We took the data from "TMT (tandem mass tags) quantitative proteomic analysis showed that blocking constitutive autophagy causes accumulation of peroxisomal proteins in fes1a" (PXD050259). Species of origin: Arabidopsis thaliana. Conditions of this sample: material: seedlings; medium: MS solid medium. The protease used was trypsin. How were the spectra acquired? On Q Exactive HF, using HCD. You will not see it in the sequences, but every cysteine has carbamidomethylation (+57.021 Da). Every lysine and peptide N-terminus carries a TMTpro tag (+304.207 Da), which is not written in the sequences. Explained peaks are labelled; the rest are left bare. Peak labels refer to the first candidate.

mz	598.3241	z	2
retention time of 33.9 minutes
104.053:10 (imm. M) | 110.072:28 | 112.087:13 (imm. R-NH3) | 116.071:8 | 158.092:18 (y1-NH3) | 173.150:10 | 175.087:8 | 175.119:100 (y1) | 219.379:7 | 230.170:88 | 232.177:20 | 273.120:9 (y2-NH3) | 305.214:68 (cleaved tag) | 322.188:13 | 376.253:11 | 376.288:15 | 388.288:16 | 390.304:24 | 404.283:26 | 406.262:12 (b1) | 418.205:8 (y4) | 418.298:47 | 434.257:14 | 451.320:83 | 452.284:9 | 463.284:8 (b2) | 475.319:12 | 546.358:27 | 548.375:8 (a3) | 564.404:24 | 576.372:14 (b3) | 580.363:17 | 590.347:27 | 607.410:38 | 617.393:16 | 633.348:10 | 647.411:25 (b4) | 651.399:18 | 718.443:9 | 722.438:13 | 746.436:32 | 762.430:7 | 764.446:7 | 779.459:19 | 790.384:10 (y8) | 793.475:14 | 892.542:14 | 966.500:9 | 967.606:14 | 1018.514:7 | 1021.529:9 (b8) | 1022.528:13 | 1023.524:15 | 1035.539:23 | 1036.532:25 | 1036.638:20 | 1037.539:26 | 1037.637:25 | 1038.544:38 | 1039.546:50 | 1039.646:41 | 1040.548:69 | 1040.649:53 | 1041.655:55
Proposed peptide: TGLAMGADR, 99%
Modified residues: only the fixed ones | Calculated mass: 1194.6351 Da | Cleavages seen: 6 of 8 | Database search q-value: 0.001 | Neutral mass: 1194.634 Da